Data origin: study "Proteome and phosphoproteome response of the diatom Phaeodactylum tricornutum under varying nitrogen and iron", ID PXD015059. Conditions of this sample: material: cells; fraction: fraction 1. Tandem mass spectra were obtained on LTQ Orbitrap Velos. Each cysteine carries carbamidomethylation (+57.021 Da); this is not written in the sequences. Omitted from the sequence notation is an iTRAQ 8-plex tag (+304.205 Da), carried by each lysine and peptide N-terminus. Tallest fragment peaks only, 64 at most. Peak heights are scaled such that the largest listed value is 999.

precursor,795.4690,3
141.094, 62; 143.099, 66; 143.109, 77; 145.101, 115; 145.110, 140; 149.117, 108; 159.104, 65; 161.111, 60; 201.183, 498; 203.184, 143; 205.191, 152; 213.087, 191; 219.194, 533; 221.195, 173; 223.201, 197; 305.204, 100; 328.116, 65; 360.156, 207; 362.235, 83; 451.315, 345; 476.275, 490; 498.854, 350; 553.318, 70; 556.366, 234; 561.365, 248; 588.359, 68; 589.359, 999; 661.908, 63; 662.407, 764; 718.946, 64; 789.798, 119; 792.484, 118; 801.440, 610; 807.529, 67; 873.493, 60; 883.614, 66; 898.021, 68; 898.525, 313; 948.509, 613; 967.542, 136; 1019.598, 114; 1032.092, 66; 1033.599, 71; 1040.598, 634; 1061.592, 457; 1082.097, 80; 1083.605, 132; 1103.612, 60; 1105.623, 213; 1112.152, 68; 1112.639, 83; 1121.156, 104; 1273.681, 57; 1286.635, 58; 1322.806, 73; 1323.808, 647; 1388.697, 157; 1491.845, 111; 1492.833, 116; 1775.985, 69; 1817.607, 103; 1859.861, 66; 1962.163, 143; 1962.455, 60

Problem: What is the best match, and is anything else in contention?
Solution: GNIPDFIPDDIKK
Assignment confidence: firm, 99%

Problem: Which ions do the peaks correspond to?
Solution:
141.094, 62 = n/a; 143.099, 66 = n/a; 143.109, 77 = n/a; 145.101, 115 = n/a; 145.110, 140 = n/a; 149.117, 108 = n/a; 159.104, 65 = n/a; 161.111, 60 = n/a; 201.183, 498 = n/a; 203.184, 143 = n/a; 205.191, 152 = n/a; 213.087, 191 = internal PD; 219.194, 533 = n/a; 221.195, 173 = n/a; 223.201, 197 = n/a; 305.204, 100 = n/a; 328.116, 65 = internal PDD; 360.156, 207 = internal PDF; 362.235, 83 = b1; 451.315, 345 = y1; 476.275, 490 = b2; 498.854, 350 = y3++; 553.318, 70 = n/a; 556.366, 234 = y4++; 561.365, 248 = a3; 588.359, 68 = n/a; 589.359, 999 = b3; 661.908, 63 = n/a; 662.407, 764 = y6++; 718.946, 64 = y7++; 789.798, 119 = parent-NH3+++; 792.484, 118 = y8++; 801.440, 610 = b5; 807.529, 67 = n/a; 873.493, 60 = internal PDDIK; 883.614, 66 = y2; 898.021, 68 = n/a; 898.525, 313 = y10++; 948.509, 613 = b6; 967.542, 136 = b12++; 1019.598, 114 = n/a; 1032.092, 66 = n/a; 1033.599, 71 = a7; 1040.598, 634 = n/a; 1061.592, 457 = b7; 1082.097, 80 = n/a; 1083.605, 132 = n/a; 1103.612, 60 = n/a; 1105.623, 213 = n/a; 1112.152, 68 = n/a; 1112.639, 83 = n/a; 1121.156, 104 = n/a; 1273.681, 57 = b9; 1286.635, 58 = n/a; 1322.806, 73 = n/a; 1323.808, 647 = y6; 1388.697, 157 = b10; 1491.845, 111 = n/a; 1492.833, 116 = n/a; 1775.985, 69 = n/a; 1817.607, 103 = n/a; 1859.861, 66 = n/a; 1962.163, 143 = n/a; 1962.455, 60 = n/a